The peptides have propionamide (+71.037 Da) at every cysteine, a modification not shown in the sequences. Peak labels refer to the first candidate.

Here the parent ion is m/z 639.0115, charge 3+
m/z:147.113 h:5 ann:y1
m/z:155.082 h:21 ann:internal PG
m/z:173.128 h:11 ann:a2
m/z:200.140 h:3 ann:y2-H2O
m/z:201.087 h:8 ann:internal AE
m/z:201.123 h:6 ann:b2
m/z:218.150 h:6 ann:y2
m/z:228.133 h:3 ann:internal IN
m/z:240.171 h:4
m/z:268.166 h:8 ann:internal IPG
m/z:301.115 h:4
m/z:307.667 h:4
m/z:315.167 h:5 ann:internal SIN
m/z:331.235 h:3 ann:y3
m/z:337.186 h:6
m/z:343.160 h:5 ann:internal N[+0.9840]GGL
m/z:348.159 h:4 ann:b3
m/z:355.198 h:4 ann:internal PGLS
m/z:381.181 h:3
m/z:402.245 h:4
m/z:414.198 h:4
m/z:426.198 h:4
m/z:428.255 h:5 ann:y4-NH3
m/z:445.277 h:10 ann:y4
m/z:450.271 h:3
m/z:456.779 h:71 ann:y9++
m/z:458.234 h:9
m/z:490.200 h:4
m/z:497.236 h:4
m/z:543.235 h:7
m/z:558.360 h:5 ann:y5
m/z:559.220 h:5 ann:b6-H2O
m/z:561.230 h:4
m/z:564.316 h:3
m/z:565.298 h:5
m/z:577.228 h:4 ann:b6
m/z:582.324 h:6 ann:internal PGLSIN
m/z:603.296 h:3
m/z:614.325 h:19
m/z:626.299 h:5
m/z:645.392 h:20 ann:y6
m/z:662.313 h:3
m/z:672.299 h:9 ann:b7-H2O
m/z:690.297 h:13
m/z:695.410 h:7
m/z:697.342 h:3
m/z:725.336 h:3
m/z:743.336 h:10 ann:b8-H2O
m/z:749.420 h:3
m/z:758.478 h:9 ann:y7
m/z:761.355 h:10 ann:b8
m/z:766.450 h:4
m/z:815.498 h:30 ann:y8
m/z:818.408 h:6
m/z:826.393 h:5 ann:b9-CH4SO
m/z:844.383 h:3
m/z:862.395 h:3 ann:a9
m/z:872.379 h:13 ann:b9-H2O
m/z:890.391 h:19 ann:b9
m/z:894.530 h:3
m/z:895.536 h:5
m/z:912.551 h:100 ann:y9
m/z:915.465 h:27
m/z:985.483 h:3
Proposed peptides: {"SIM[+15.9949]N[+0.9840]GGLAEIPGLSINLAK": "fairly high"}
Modified residues: oxidation on M3 and deamidation on N4 | Molecular formula: C83H143N21O28S | Backbone bonds with an ion: 14 of 18 | Measured neutral mass: 1914.013 Da | Stretches of unproven order: S1-I2, N4-G6, L7-A8

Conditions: Sampled organism(s): Bos taurus. Conditions of this sample: strain: German Holstein; material: kidney cortex and medulla; medium: total mixed ration, 15% crude protein. Protease for the digest: trypsin. Instrument used: Q Exactive HF.